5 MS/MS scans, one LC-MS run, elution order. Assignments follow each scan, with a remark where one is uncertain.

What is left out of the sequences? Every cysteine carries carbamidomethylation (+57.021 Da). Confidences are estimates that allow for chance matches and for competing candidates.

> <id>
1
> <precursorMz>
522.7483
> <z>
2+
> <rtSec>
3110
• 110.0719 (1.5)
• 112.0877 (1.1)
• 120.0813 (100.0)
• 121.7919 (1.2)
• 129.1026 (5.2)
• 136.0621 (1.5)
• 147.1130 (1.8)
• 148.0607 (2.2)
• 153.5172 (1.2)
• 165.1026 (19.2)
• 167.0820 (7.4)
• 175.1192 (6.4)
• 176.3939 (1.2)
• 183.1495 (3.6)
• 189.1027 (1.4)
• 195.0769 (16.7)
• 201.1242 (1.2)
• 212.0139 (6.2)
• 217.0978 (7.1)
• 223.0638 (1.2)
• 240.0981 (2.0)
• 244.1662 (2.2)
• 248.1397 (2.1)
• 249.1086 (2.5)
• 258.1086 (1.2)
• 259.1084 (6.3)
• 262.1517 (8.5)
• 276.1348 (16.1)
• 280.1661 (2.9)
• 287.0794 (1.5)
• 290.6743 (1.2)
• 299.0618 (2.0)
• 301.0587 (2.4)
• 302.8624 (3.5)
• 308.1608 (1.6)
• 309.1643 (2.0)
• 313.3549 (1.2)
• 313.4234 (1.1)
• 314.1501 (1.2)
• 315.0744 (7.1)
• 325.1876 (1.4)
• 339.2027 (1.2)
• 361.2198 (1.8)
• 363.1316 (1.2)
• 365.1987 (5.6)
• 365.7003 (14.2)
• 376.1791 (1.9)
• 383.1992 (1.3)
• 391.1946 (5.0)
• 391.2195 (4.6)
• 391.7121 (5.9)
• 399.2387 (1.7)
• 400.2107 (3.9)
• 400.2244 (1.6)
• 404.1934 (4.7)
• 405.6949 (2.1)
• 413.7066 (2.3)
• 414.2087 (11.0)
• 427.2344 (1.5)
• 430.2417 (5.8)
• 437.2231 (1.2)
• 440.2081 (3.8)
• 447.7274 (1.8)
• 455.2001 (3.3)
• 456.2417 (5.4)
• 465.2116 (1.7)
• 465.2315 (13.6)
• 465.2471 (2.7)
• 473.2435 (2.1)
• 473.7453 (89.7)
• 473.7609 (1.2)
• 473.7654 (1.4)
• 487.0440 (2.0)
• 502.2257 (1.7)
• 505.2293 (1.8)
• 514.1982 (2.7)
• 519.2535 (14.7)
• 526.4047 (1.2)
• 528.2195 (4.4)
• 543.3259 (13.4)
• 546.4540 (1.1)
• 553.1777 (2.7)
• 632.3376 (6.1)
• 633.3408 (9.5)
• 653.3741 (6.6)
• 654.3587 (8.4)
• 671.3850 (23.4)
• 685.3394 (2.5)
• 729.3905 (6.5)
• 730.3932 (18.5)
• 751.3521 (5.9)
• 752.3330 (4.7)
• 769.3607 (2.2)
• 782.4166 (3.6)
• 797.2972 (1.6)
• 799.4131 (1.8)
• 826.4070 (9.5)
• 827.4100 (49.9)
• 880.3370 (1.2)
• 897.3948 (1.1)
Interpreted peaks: 120.0813 is imm F, 671.3850 is y_6-H3PO4, 276.1348 is b_2, 543.3259 is y_5-H3PO4, 175.1192 is y_1, 259.1084 is b_2-NH3, 751.3521 is y_6-H2O, 430.2417 is y_4-H3PO4, 404.1934 is b_3, 752.3330 is y_6-NH3, 528.2195 is y_4, 440.2081 is y_7-H2O^2, 769.3607 is y_6, 248.1397 is a_2, 376.1791 is y_6-H2O^2, 361.2198 is y_3, 400.2244 is y_7-H3PO4^2, 473.7609 is precursor-H3PO4^2, 112.0877 is imm R-NH3
Peptide candidates: {"FQQIS(ph)SVR": "95%"}
Error: +1.9 ppm

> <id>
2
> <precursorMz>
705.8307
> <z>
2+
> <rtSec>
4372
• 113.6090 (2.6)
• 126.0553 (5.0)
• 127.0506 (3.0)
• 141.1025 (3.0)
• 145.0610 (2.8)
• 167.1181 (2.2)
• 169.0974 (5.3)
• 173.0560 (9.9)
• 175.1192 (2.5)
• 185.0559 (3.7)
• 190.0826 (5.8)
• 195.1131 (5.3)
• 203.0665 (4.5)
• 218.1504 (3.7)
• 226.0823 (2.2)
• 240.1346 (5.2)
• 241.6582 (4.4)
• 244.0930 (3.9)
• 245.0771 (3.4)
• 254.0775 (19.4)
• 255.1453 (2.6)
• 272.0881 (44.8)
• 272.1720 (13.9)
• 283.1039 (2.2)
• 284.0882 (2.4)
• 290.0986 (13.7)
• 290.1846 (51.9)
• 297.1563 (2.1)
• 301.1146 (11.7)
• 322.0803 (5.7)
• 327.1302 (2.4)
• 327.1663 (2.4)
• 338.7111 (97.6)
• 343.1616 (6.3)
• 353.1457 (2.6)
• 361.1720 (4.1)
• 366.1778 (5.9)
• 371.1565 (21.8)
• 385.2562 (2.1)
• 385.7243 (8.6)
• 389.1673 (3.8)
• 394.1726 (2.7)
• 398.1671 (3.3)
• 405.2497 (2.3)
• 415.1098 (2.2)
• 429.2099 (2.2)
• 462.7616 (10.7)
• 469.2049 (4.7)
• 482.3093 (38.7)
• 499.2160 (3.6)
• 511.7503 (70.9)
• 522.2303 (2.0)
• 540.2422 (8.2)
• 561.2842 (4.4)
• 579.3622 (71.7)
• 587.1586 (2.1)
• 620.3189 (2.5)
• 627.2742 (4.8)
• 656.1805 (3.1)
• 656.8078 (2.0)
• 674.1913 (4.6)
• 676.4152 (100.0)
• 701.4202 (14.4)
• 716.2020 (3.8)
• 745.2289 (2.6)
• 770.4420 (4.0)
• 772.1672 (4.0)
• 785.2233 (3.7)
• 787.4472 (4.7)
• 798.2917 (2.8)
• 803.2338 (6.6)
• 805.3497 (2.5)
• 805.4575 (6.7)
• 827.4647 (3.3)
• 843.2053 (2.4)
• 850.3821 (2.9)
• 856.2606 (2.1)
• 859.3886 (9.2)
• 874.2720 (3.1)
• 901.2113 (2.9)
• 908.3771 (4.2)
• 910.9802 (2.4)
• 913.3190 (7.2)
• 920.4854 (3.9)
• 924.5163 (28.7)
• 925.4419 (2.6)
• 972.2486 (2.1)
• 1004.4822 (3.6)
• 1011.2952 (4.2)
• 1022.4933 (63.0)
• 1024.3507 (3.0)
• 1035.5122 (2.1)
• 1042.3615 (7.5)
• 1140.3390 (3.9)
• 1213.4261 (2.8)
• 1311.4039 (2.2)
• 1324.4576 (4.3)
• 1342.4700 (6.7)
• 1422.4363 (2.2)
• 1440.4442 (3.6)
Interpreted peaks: 511.7503 is y_10^2, 1022.4933 is y_10, 272.0881 is b_3-H2O, 924.5163 is y_10-H3PO4, 371.1565 is b_4-H2O, 701.4202 is y_7, 290.0986 is b_3, 462.7616 is y_10-H3PO4^2, 385.7243 is y_8-H3PO4^2, 322.0803 is internal-PGS(ph), 203.0665 is b_2, 561.2842 is y_11^2, 361.1720 is a_4, 770.4420 is y_8-H3PO4, 389.1673 is b_4, 218.1504 is y_2, 185.0559 is b_2-H2O, 1004.4822 is y_10-H2O, 827.4647 is y_9-H3PO4, 925.4419 is y_9
Peptide candidates: {"DSSVPGS(ph)PSSIVAK": "99%"}
Error: +2.1 ppm

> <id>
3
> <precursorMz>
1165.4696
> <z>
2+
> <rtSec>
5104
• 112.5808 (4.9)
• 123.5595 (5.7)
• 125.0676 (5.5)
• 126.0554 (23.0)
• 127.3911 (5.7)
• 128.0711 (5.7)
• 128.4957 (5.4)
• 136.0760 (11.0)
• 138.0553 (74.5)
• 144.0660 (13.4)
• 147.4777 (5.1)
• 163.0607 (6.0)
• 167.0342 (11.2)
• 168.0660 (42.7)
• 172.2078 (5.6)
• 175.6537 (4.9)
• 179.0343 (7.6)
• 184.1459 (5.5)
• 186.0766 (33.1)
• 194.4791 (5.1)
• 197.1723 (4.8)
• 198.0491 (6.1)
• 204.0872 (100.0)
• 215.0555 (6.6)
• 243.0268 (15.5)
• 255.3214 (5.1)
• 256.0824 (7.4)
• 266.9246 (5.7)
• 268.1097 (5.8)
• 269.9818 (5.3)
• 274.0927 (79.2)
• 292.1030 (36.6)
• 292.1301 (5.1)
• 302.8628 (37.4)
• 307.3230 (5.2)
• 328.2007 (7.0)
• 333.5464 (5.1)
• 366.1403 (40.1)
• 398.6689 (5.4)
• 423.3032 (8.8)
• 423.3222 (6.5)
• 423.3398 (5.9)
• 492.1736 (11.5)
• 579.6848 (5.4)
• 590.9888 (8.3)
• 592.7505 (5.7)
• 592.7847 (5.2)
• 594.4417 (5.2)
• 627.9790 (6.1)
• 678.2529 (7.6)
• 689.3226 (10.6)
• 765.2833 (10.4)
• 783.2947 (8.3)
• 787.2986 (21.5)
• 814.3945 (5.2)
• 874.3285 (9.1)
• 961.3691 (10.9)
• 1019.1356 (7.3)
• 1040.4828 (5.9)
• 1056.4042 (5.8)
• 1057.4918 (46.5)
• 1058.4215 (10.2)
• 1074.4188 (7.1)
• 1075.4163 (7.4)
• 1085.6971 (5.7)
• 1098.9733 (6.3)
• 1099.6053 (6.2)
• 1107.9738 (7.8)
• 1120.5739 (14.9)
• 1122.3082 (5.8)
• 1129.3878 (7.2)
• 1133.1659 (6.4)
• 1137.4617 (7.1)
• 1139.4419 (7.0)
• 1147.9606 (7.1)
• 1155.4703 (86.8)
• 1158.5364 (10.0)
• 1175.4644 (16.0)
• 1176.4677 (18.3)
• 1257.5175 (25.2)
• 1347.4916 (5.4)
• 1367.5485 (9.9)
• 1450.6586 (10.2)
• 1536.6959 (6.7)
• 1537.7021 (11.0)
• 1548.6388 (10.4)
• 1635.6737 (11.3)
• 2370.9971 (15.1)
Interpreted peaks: 1155.4703 is y_11, 1057.4918 is y_11-H3PO4, 787.2986 is y_7, 1176.4677 is b_10 isotope, 1175.4644 is b_10, 492.1736 is b_5-H2O, 136.0760 is imm Y, 1537.7021 is y_15-H3PO4 isotope, 961.3691 is y_9, 689.3226 is y_7-H3PO4, 765.2833 is b_7-H2O, 1058.4215 is y_10, 1158.5364 is y_12-H3PO4, 1367.5485 is y_13-NH3, 874.3285 is y_8, 783.2947 is b_7, 678.2529 is b_6-H2O, 1075.4163 is b_9 isotope, 1074.4188 is b_9, 1137.4617 is y_11-H2O, 1536.6959 is y_15-H3PO4, 1056.4042 is b_9-H2O
Peptide candidates: {"GSDYSWSYQTPPSSPSSSSS(ph)R": "25%", "GSDYSWSYQTPPSSPSSSS(ph)SR": "25%", "GSDYSWSYQTPPSSPSSS(ph)SSR": "15%", "GSDYSWSYQTPPSSPSS(ph)SSSR": "10%"}
The doubt is over which residue is modified.

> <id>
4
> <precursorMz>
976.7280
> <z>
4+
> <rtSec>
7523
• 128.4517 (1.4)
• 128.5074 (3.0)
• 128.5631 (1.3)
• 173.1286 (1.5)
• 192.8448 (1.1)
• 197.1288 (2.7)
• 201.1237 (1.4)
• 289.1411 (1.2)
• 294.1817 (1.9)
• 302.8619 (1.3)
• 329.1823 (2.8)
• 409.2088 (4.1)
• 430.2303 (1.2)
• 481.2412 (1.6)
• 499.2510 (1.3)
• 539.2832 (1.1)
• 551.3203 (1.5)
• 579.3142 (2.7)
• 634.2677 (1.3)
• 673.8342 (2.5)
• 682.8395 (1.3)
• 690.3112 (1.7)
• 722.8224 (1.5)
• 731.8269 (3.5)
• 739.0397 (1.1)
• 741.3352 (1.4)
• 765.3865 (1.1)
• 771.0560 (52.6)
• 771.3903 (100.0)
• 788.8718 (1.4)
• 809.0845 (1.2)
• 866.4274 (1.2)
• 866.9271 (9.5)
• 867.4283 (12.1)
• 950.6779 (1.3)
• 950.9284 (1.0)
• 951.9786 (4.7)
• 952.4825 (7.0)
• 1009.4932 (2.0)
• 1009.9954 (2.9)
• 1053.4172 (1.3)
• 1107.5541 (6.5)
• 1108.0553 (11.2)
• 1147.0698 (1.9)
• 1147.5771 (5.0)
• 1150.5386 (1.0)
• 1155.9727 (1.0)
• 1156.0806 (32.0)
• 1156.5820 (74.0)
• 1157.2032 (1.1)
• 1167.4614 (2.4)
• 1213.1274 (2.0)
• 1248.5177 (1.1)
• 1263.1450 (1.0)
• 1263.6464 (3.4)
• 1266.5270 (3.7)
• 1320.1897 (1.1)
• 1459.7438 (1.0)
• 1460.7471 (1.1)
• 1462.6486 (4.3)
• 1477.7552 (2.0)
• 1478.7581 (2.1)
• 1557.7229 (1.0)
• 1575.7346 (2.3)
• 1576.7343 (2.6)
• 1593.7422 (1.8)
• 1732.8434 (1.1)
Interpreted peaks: 771.3903 is y_23^3 isotope, 1156.5820 is y_23^2 isotope, 771.0560 is y_23^3, 1156.0806 is y_23^2, 867.4283 is y_17^2 isotope, 1108.0553 is y_22^2 isotope, 866.9271 is y_17^2, 952.4825 is y_19^2 isotope, 1107.5541 is y_22^2, 1147.5771 is y_23-NH3^2, 951.9786 is y_19^2, 1462.6486 is b_14-H2O, 409.2088 is y_8^2, 1266.5270 is b_12, 1009.9954 is y_20^2 isotope, 329.1823 is b_3, 579.3142 is internal-PPVDGL, 1576.7343 is b_15-H2O isotope, 1167.4614 is b_11, 1575.7346 is b_15-H2O, 1009.4932 is y_20^2, 294.1817 is internal-PPV, 1147.0698 is y_23-H2O^2, 1593.7422 is b_15, 173.1286 is a_2, 201.1237 is b_2, 1053.4172 is b_9, 499.2510 is b_5-H3PO4, 430.2303 is b_4, 1248.5177 is b_12-H2O, 1732.8434 is y_17, 1263.1450 is y_25^2
Peptide candidates: {"SIQTS(ph)PTEEGGVLTLPPVDGLPGRPPCPPGAESGPQTK": "80%", "SIQTSPT(ph)EEGGVLTLPPVDGLPGRPPCPPGAESGPQTK": "5%"}
The doubt is over which residue is modified.

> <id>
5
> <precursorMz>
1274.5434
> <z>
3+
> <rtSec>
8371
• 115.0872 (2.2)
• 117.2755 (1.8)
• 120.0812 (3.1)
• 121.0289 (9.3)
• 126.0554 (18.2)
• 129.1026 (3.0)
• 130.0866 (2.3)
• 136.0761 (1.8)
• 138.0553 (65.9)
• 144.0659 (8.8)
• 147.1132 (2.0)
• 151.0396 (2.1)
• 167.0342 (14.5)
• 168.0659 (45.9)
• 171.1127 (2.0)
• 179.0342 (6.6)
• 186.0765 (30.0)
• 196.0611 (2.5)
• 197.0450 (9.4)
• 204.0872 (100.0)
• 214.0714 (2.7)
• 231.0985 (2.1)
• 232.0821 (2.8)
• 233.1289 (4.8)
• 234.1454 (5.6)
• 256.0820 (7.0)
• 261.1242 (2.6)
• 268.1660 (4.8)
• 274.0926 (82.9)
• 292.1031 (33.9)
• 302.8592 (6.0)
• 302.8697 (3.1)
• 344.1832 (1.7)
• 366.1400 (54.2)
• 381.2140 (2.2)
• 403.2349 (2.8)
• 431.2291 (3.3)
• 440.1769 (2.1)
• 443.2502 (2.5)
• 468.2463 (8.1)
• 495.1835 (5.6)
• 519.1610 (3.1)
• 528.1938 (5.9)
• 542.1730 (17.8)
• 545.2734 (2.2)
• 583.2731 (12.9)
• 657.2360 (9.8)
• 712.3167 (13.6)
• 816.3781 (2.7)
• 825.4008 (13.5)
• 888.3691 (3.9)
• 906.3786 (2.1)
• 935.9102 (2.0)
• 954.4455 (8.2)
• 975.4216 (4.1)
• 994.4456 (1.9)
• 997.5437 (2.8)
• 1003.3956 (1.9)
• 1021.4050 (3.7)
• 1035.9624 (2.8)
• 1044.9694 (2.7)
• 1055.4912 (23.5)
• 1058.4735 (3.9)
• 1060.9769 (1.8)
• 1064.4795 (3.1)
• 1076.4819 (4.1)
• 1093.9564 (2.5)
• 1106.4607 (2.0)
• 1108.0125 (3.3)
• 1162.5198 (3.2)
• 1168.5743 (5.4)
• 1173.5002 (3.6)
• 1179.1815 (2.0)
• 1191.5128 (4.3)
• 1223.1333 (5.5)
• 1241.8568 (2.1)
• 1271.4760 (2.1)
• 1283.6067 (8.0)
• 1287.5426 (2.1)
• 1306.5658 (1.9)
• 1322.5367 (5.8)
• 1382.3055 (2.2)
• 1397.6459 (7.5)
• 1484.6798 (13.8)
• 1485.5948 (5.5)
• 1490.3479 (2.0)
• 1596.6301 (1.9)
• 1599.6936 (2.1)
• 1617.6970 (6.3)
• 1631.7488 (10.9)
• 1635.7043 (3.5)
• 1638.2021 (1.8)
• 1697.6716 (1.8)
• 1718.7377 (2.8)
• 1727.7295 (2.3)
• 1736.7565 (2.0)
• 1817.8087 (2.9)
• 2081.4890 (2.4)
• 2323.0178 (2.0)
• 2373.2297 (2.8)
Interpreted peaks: 1055.4912 is y_9, 1484.6798 is y_13, 712.3167 is y_6, 825.4008 is y_7, 583.2731 is y_5, 1631.7488 is y_14, 954.4455 is y_8, 468.2463 is y_4, 1283.6067 is y_11, 1397.6459 is y_12, 1617.6970 is b_19-H2O, 234.1454 is y_2, 1168.5743 is y_10, 268.1660 is b_3, 1191.5128 is b_13, 1076.4819 is b_12, 1058.4735 is b_12-H2O, 888.3691 is b_10-H2O, 1173.5002 is b_13-H2O, 1635.7043 is b_19, 431.2291 is b_4, 120.0812 is imm F, 129.1026 is y_1-H2O, 1817.8087 is y_16, 403.2349 is a_4, 1718.7377 is b_20-H2O, 1044.9694 is y_19-H3PO4^2, 816.3781 is y_14^2, 1093.9564 is y_19^2, 130.0866 is y_1-NH3, 545.2734 is b_6, 381.2140 is y_3, 1287.5426 is y_24^2, 906.3786 is b_10, 171.1127 is b_2, 147.1132 is y_1, 1736.7565 is b_20, 994.4456 is y_18-H3PO4^2, 136.0761 is imm Y, 344.1832 is internal-ITE
Peptide candidates: {"GLPYGGSCGGGIDGGGSSVTTS(ph)GEFSNDITELEDSFSK": "50%", "GLPYGGSCGGGIDGGGSSVTT(ph)SGEFSNDITELEDSFSK": "45%"}
The doubt is over which residue is modified.

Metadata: The sample was taken from Homo sapiens. Sample conditions: material: brain tissue, entorhinal cortex; clinical group: Alzheimer's disease (Braak stage III-IV); extract: Fe(III)-IMAC phosphopeptide enrichment. Enzyme used for proteolysis: trypsin. For these measurements the instrument was Q Exactive HF and fragmentation was done by HCD.